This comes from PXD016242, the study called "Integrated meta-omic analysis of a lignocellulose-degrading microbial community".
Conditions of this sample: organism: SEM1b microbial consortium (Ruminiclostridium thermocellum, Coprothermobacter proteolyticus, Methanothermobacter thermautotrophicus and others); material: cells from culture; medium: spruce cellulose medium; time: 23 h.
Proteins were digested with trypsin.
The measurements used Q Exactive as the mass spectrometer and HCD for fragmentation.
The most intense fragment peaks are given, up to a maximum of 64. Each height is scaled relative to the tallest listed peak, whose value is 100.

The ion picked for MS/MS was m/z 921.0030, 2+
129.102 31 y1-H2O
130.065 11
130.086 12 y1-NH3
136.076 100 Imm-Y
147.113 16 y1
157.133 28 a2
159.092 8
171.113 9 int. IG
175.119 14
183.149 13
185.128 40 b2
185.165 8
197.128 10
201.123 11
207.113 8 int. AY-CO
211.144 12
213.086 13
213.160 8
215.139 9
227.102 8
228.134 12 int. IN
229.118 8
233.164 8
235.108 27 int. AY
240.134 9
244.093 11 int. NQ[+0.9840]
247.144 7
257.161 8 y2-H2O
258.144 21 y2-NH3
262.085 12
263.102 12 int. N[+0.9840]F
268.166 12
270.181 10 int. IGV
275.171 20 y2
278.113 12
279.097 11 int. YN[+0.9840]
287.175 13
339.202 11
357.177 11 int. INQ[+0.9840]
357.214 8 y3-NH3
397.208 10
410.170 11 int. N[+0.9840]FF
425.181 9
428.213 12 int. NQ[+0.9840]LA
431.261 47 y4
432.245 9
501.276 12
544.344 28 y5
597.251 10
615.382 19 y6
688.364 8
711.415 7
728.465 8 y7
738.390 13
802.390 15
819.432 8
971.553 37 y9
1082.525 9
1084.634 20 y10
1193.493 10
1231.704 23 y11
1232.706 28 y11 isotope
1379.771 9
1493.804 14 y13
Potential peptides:
1) LAYN[+0.9840]FFINQ[+0.9840]LAIGVQK (weak, 50%)
2) LAYN[+0.9840]FFIN[+0.9840]QLAIGVQK (weak, 40%)
Organism: Coprothermobacter proteolyticus
Measured neutral mass: 1839.991 Da